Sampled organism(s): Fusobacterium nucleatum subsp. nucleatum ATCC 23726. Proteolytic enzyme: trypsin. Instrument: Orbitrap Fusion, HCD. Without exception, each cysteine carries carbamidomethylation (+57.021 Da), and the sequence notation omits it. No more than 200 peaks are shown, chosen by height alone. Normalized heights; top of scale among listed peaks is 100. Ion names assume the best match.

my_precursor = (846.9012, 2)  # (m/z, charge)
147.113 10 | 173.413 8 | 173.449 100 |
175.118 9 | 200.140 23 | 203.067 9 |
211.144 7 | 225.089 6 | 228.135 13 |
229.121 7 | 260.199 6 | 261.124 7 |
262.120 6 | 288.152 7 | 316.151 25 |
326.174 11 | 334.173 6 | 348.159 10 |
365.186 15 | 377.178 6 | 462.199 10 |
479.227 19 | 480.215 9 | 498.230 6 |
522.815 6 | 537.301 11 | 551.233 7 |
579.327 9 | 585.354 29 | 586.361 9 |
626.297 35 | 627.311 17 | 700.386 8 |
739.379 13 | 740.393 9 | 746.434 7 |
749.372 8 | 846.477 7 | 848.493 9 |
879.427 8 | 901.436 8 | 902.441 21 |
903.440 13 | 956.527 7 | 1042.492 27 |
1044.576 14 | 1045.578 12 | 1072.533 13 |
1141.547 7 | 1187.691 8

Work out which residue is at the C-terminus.
K (lysine).

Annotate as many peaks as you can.
147.113 is y1 +K; 365.186 is y2 +W[+31.9898]; 479.227 is y3 +N; 626.297 is y4 +F; 739.379 is y5 +I; 902.441 is y6 +Y; 203.067 is b2 +SD; 316.151 is b3 +L; 348.159 is y2-NH3; 462.199 is y3-NH3; 288.152 is a3; 903.440 is y6 iso1

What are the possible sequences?
SDLASM[+15.9949]GIYIFNW[+31.9898]K
Confidence in the match: probable
Next best: -

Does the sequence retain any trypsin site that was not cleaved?
None were missed.

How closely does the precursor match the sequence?
theoretical_mz=846.9005; error=+0.8 ppm.

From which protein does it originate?
Glucose-1-phosphate adenylyltransferase (glgC, Q8RF63), residues 190 to 203.